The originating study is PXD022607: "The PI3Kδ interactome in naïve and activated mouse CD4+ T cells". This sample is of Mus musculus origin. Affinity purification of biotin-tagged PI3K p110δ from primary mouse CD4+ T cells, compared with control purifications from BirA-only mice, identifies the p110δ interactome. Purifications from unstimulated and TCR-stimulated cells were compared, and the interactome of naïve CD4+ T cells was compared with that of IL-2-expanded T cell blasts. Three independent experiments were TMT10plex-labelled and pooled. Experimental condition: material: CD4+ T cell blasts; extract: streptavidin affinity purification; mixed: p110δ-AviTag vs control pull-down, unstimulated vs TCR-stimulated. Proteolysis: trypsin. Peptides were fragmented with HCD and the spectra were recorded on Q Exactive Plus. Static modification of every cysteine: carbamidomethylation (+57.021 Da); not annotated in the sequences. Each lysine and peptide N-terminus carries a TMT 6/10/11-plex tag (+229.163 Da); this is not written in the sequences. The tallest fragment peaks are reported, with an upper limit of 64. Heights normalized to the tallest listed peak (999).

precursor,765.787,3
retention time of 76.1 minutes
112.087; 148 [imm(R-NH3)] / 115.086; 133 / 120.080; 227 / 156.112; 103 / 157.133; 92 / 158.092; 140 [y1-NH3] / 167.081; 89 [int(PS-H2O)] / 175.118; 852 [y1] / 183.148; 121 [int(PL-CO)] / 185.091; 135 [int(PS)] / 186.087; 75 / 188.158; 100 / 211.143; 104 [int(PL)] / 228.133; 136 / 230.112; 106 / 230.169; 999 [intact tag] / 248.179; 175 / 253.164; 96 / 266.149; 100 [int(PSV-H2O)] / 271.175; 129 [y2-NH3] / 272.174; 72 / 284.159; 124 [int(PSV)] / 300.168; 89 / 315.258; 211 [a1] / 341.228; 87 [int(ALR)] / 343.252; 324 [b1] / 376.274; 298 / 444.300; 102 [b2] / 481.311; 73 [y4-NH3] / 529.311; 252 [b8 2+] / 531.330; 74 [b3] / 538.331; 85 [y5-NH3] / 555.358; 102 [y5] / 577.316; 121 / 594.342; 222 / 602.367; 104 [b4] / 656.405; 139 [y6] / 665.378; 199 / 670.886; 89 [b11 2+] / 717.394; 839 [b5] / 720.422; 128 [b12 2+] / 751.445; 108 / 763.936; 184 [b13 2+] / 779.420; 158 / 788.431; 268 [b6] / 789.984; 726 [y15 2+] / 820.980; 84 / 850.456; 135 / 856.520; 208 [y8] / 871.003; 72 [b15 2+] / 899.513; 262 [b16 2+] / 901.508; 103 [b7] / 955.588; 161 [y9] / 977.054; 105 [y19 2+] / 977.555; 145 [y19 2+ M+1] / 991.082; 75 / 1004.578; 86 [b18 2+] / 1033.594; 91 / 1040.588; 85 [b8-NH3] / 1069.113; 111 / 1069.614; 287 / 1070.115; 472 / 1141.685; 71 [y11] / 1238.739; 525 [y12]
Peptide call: LTSADALRPSVVSITGPLIR
Chance of being right: 0.99
Modifications: only the fixed ones | Theoretical neutral mass: 2294.3525 Da | Bonds covered: 17 of 19 | Species: Mus musculus | Order taken from the database: S10-V11, P17-L18